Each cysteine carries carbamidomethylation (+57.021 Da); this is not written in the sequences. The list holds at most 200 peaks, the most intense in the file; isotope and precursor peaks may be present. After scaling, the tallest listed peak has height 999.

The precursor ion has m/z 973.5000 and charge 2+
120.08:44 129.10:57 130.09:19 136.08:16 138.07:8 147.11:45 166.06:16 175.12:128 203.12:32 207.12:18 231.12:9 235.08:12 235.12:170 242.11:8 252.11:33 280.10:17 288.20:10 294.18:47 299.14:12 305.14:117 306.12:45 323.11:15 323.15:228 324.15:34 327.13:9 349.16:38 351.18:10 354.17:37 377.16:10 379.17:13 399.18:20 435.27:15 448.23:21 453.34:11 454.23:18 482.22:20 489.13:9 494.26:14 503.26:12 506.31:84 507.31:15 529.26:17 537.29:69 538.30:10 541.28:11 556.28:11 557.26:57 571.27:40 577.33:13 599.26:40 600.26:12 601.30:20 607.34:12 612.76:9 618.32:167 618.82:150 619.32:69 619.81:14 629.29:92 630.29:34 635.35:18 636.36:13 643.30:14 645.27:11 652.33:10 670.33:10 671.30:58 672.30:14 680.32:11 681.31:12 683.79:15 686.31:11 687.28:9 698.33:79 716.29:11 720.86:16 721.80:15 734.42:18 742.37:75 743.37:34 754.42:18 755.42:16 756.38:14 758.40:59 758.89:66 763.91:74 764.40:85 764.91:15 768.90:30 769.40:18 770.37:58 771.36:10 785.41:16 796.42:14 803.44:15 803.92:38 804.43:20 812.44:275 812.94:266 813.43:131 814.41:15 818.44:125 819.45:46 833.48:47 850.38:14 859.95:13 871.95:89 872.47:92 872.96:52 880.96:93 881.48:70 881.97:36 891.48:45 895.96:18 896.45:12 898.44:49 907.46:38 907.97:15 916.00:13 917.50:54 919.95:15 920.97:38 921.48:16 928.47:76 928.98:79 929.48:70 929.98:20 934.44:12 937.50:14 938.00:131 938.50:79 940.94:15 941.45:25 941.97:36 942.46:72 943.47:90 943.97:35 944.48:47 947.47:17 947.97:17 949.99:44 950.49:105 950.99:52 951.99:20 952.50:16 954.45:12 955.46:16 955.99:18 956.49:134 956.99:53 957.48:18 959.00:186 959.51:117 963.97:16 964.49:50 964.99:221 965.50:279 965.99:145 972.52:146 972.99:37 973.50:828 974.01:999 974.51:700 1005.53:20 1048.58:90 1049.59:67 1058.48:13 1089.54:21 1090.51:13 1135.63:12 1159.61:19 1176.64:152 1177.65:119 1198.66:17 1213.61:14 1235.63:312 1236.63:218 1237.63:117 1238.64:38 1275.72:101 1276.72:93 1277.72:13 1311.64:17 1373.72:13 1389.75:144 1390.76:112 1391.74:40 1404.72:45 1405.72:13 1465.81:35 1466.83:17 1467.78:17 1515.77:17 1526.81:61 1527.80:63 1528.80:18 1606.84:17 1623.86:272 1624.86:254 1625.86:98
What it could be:
1. ANHPHNVQSQVVEAFIR, secure
Mods: none | Precursor error: -3.3 ppm | Explained intensity: 60% | Backbone bonds with an ion: 15 of 16 | Protein match: Death domain-containing protein CRADD (CRADD, P78560) | Position in protein: 150-166 | Taxon: Homo sapiens | Order taken from the database: S9-Q10
Marked peaks: 175.12 y_1, 288.20 y_2, 435.27 y_3, 506.31 y_4, 635.35 y_5, 734.42 y_6, 833.48 y_7, 1048.58 y_9, 1176.64 y_10, 1275.72 y_11, 1389.75 y_12, 1526.81 y_13, 763.91 y_13++, 1623.86 y_14, 812.44 y_14++, 880.96 y_15++, 938.00 y_16++, 323.15 b_3, 557.26 b_5, 671.30 b_6, 770.37 b_7, 898.44 b_8, 1311.64 b_12, 720.86 b_13++, 756.38 b_14++, 618.32 y_5-NH3, 1159.61 y_10-NH3, 1606.84 y_14-NH3, 803.44 y_14-H2O++, 803.92 y_14-NH3++, 871.95 y_15-H2O++, 305.14 b_3-H2O, 306.12 b_3-NH3, 529.26 a_5, 643.30 a_6, 742.37 a_7, 964.49 prec-H2O++, 964.99 prec-NH3++, 973.50 prec++, 207.12 internal HP-CO, 235.12 internal HP, 252.11 internal NH, 349.16 internal NHP, 351.18 internal HNV, 448.23 internal PHNV, 120.08 immonium F, 324.15 b_3 13C, 507.31 y_4 13C, 619.32 y_5-NH3 13C, 672.30 b_6 13C, 764.40 y_13++ 13C, 764.91 y_13++ 13C2, 804.43 y_14-NH3++ 13C, 812.94 y_14++ 13C, 938.50 y_16++ 13C, 965.50 prec-NH3++ 13C, 965.99 prec-NH3++ 13C2, 974.01 prec++ 13C, 974.51 prec++ 13C2, 1049.59 y_9 13C, 1177.65 y_10 13C, 1276.72 y_11 13C, 1277.72 y_11 13C2, 1390.76 y_12 13C, 1624.86 y_14 13C, 1625.86 y_14 13C2

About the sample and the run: Sample origin: Homo sapiens. The sample: run type: fraction series; strain: HEK293; material: cells; dose: 250 µg peptide; fraction: 06. Peptides were generated by digestion with trypsin. Ions fragmented via HCD.